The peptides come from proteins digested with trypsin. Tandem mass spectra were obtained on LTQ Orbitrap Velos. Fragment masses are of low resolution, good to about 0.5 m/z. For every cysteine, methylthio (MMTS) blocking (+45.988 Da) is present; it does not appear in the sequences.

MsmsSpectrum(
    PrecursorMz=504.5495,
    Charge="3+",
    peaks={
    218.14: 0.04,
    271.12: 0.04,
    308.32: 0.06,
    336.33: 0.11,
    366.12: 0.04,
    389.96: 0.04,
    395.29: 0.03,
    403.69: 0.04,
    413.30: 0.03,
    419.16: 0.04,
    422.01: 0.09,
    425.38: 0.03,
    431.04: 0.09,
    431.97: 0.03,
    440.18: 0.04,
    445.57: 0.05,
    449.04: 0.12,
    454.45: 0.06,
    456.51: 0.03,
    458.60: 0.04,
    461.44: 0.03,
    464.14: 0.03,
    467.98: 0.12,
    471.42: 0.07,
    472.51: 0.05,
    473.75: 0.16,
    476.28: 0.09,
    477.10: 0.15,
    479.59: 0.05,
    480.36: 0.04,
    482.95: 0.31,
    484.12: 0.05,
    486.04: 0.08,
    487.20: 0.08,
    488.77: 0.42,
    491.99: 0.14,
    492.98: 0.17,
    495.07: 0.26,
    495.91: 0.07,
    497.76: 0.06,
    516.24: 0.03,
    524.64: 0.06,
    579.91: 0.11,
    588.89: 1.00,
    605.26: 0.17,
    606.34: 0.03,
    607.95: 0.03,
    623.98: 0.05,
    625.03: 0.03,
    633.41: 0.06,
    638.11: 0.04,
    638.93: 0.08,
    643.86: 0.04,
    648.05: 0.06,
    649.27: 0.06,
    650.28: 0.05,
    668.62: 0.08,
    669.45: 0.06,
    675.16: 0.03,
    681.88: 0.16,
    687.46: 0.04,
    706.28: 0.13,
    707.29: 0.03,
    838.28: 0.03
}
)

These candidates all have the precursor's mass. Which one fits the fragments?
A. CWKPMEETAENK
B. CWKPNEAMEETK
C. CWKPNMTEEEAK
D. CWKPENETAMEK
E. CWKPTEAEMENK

Answer: C, CWKPNMTEEEAK. Matches among the b and y ions: 8 for A, 8 for B, 14 for C, 6 for D and 11 for E.

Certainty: very high
Peak assignments: {"218.14": "y2", "476.28": "y4", "605.26": "y5", "706.28": "y6", "588.89": "y10^2", "681.88": "y11^2", "336.33": "b2", "464.14": "b3", "579.91": "y10-H2O^2", "606.34": "y5+i", "707.29": "y6+i"}